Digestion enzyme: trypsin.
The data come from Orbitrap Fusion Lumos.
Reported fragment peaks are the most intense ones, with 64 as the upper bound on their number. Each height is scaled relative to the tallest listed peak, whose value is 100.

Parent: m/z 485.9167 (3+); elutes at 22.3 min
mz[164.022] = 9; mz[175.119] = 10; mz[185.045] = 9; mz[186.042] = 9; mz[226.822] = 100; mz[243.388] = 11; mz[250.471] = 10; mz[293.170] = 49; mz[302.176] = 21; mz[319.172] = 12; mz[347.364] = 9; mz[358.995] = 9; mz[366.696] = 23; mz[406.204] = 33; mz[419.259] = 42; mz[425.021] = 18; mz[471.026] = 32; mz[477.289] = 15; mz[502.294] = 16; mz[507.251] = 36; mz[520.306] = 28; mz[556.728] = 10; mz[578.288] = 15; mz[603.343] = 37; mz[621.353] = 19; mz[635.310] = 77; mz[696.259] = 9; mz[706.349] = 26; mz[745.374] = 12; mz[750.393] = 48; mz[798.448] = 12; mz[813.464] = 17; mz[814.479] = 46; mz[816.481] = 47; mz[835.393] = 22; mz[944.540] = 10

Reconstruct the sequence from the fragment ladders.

The neutral mass of the precursor (m/z 485.9167, 3+) is 1454.728 Da.

y ladder from the C-terminus, baseline water + proton = 19.018:
y1 175.119: +156.101 = R
y3 319.172: +144.053 = a gap, perhaps G + S
y4 406.204: +87.032 = S
y5 507.251: +101.047 = T
y6 578.288: +71.037 = A
y7 635.310: +57.022 = G
y8 706.349: +71.039 = A
y9 835.393: +129.044 = E
Spacing between the final y ion and MH+: 620.34 = a gap, perhaps C(+57.02) + R, after taking off the terminal +304.21

b series (read from the N-terminus; start 1.007, a proton):
b1 419.259: +418.252 = N with the terminal +304.21
b2 520.306: +101.047 = T
b3 621.353: +101.047 = T
b4 750.393: +129.040 = E

Together the steps give (tmtpro)-NTTEAGATS<144.053>R, with each open stretch written as its mass.

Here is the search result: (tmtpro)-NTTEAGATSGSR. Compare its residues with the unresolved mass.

144.053 Da is GS, whose residues add up to 144.053.
Peptide mass: 1454.729 Da (calculated).

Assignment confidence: almost certain, 99%
Fragment assignments: y1 at 175.119; y3 at 319.172; y4 at 406.204; b1 at 419.259; b2-H2O at 502.294; y5 at 507.251; b2 at 520.306; y6 at 578.288; b3-H2O at 603.343; b3 at 621.353; y7 at 635.310; y8 at 706.349; b4 at 750.393; y9 at 835.393